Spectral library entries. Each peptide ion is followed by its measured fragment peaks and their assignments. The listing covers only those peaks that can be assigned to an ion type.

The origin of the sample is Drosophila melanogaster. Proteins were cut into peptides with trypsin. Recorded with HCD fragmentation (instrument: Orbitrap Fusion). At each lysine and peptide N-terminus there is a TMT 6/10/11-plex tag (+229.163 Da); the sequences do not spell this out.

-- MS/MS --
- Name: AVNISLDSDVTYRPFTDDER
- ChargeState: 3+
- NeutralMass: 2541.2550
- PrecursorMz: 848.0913
mz	int (%)	label
136.076	5	Y immonium
158.093	4	y1-17
173.129	3	internal IS-28
175.119	31	y1
201.123	4	internal IS
214.119	4	internal VN
217.134	3	internal PF-28
230.170	35	tag ion
245.128	3	internal PF
273.212	14	a1
286.151	5	y2-18
287.135	7	y2-17
301.207	26	b1
304.161	100	y2
316.150	3	internal SLD
372.281	7	a2
400.276	18	b2
419.188	17	y3
461.203	3	internal PFTD
486.324	4	a3
514.319	36	b3
576.230	4	internal PFTDD
599.408	8	a4
627.403	18	b4
635.263	2	y5
696.424	6	b5-18
699.836	9	y11^2
700.338	12	y11^2 13C
714.435	14	b5
782.332	2	y6
800.866	7	y13^2
801.368	9	y13^2 13C
827.519	4	b6
862.363	2	y7-17
879.385	23	y7
942.546	10	b7
1018.459	3	y8-17
1120.058	4	b18^2
1144.605	12	b9
1181.522	2	y9-17
1282.568	3	y10-17
Assignment confidence: firm, 99%

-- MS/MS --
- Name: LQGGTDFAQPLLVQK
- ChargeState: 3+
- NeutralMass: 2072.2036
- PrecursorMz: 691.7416
mz	int (%)	label
120.081	28	F immonium
183.149	38	internal PL-28
200.103	10	internal AQ
211.144	41	internal PL
230.170	34	tag ion
235.107	18	internal DF-28
263.102	4	internal DF
315.258	5	a1
324.227	21	internal PLL
339.202	3	internal QPL
343.253	17	b1
376.275	58	y1
423.296	4	internal PLLV
463.814	6	y6^2
471.312	27	b2
486.322	7	y2-18
487.306	18	y2-17
504.333	100	y2
528.333	12	b3
585.354	22	b4
603.401	92	y3
658.407	9	a5
668.392	8	b5-18
686.402	37	b5
716.485	61	y4
783.418	8	b6-18
801.429	99	b6
829.569	15	y5
920.502	8	a7
926.622	65	y6
930.486	5	b7-18
948.497	60	b7
991.539	8	a8
1001.523	3	b8-18
1019.534	43	b8
1119.597	14	a9
1129.581	3	b9-18
1147.591	55	b9
Assignment confidence: firm, 99%

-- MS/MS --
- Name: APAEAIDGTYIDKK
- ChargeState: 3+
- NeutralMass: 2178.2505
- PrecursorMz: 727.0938
mz	int (%)	label
136.076	6	Y immonium
141.102	5	internal PA-28
169.097	11	internal PA
230.170	100	tag ion
272.124	3	internal AEA
273.212	43	a1
298.140	16	internal PAE
301.207	56	b1
367.270	43	y2^2
369.177	21	internal PAEA
376.276	20	y1
424.784	4	y3^2
469.297	7	b3
481.326	5	y4^2
482.261	4	internal PAEAI
562.857	6	y5^2
570.345	4	a4
597.288	7	internal PAEAID
598.340	23	b4
613.382	4	y6^2
641.384	4	a5
641.892	35	y7^2
669.377	27	b5
699.406	7	y8^2
721.088	4	parent-18^3
733.534	23	y2
755.948	4	y9^2
782.461	9	b6
791.467	8	y10^2
848.561	14	y3
855.989	4	y11^2
891.507	4	y12^2
897.489	24	b7
940.033	23	y13^2
954.510	5	b8
961.645	9	y4
1055.557	6	b9
1124.708	7	y5
1282.778	10	y7
1397.804	11	y8
1446.732	6	b12
Assignment confidence: firm, 99%

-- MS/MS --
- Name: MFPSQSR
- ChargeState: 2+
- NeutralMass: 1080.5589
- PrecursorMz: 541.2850
mz	int (%)	label
120.081	12	F immonium
158.092	24	y1-17
175.119	62	y1
230.170	97	tag ion
245.123	15	y2-17
262.150	7	y2
295.139	9	internal PSQ-18
313.150	12	internal PSQ
333.215	27	a1
361.210	65	b1
373.182	5	y3-17
400.181	5	internal PSQS
460.215	6	y4-17
480.283	20	a2
508.278	100	b2
532.280	17	parent-18^2
557.266	26	y5-17
574.293	47	y5
664.367	10	a4
674.352	16	b4-18
692.362	31	b4
704.334	13	y6-17
721.361	42	y6
792.426	11	a5
820.420	15	b5
Assignment confidence: firm, 98%

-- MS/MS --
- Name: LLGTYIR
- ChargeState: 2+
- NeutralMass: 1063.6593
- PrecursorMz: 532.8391
mz	int (%)	label
136.076	46	Y immonium
158.093	17	y1-17
175.119	100	y1
230.170	99	tag ion
249.160	8	internal YI-28
271.177	21	y2-17
277.155	5	internal YI
288.203	6	y2
304.129	5	internal GTY-18
315.259	29	a1
322.140	5	internal GTY
343.254	49	b1
428.344	4	a2
434.240	9	y3-17
435.224	5	internal LGTY
451.266	6	y3
456.339	25	b2
513.360	26	b3
523.832	11	parent-18^2
552.315	4	y4
586.413	15	a4
591.326	4	y5-18
596.397	20	b4-18
609.336	26	y5
614.408	97	b4
722.420	55	y6
749.477	31	a5
759.461	18	b5-18
777.472	83	b5
862.561	6	a6
890.556	14	b6
Assignment confidence: firm, 99%